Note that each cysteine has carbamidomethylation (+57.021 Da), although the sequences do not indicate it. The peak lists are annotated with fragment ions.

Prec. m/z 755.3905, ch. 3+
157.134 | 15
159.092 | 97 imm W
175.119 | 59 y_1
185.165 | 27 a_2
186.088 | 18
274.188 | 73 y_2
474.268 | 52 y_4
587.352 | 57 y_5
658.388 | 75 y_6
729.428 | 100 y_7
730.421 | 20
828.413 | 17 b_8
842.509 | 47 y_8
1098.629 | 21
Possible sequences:
* VLDNDVTAWSSSFLAALAEVR (very likely)
PTMs: none; Molecular formula: C101H158N26O33; Monoisotopic mass: 2263.1485 Da; Intensity explained: 89%; Observed mass: 2263.150 Da

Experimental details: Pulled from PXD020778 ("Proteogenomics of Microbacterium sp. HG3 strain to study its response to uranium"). Derived from Microbacterium sp. Recorded for this sample: strain: HG3. The proteins underwent trypsin digestion. Spectrometer: Q Exactive HF.